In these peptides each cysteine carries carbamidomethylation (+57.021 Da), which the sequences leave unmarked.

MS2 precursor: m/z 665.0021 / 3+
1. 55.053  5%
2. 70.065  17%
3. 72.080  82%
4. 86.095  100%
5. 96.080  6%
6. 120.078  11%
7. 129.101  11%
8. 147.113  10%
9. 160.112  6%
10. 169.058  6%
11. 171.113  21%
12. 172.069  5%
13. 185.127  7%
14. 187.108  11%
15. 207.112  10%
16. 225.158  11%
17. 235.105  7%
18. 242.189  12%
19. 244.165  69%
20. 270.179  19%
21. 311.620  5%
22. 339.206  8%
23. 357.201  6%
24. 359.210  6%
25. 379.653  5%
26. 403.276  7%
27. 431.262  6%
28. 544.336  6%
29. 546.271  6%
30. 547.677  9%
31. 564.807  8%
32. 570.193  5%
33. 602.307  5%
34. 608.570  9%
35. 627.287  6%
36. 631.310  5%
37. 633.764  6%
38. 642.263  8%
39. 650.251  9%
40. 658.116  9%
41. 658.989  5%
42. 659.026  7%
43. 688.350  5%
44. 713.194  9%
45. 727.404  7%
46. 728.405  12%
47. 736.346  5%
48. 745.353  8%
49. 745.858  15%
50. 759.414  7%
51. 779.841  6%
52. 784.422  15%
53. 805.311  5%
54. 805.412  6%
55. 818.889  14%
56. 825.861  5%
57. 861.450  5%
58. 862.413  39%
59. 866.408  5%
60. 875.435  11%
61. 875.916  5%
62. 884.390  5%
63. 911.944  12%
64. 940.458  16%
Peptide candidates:
1. LGVSFDMDQIQMIRDPK [almost certain]
Theoretical neutral mass: 1991.9809 Da
Matched intensity: 66%
Source protein: 4-hydroxy-tetrahydrodipicolinate reductase (L484_016953, W9QQT4)
Residues whose order the peaks leave open: D6-D8, Q9-Q11, M12-D15
Ion assignments:
- 147.113: y1 +K
- 244.165: y2 +P
- 759.414: y6
- 564.807: y9^2 +QIQ
- 745.353: y12^2 +DMD
- 818.889: y13^2 +F
- 862.413: y14^2 +S
- 911.944: y15^2 +V
- 940.458: y16^2 +G
- 171.113: b2 +LG
- 270.179: b3 +V
- 875.435: b15^2
- 129.101: y1-H2O
- 736.346: y12-H2O^2
- 339.206: b4-H2O
- 866.408: b15-H2O^2
- 242.189: a3
- 658.989: precursor-H2O^3
- 187.108: int(VS)
- 207.112: int(SF-CO)
- 235.105: int(SF)
- 70.065: imm. P
- 72.080: imm. V
- 86.095: imm. L/I
- 120.078: imm. F

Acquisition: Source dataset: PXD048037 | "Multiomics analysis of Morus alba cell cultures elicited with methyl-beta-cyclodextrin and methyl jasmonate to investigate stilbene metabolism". The sample derives from Morus alba. Recorded for this sample: material: suspension culture cells; extract: total protein, phenol extraction, tryptic digest; time: 48 h. The protease here was trypsin. For these measurements the instrument was 6550 iFunnel Q-TOF LC/MS and fragmentation was done by CID.